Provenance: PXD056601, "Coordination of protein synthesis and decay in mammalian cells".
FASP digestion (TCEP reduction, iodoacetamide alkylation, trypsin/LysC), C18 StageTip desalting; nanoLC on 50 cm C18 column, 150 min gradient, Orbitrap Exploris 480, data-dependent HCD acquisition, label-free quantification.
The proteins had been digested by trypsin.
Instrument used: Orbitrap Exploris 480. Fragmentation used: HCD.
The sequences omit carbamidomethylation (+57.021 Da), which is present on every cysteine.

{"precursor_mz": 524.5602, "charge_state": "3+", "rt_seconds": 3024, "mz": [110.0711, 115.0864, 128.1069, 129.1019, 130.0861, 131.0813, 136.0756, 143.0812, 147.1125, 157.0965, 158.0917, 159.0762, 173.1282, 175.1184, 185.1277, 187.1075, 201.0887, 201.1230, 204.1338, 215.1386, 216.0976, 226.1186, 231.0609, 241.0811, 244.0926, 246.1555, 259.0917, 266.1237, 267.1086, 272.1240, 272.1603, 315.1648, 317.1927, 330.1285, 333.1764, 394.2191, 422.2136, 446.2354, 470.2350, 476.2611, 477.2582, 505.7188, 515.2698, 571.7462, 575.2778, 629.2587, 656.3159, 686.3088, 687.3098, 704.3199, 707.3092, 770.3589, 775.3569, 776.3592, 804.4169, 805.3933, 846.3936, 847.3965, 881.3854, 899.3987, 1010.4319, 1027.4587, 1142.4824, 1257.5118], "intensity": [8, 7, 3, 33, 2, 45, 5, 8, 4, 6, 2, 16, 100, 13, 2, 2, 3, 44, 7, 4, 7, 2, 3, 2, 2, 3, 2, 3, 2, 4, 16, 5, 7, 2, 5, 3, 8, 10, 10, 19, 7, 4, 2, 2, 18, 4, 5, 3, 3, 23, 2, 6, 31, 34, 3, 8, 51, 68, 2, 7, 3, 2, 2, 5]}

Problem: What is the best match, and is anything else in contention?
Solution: SAGVDDQENWHEGK - 99%

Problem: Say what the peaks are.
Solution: a2 = 131.0813 | y1-18 = 129.1019 | b2 = 159.0762 | y4 = 470.2350 | immonium H = 110.0711 | b3 = 216.0976 | y7 = 899.3987 | y2 = 204.1338 | y6 = 770.3589 | b4 = 315.1648 | y5 = 656.3159 | y10 = 1257.5118 | y3 = 333.1764 | int. GVD = 272.1240 | y8-17^2 = 505.7188 | y10^2 = 629.2587 | y1 = 147.1125 | y8-17 = 1010.4319 | y12^2 = 707.3092 | y1-17 = 130.0861 | int. VDD = 330.1285 | y7-18 = 881.3854 | y9^2 = 571.7462 | y9 = 1142.4824 | y8 = 1027.4587 | y2-17 = 187.1075

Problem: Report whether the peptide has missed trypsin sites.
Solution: Count: 0.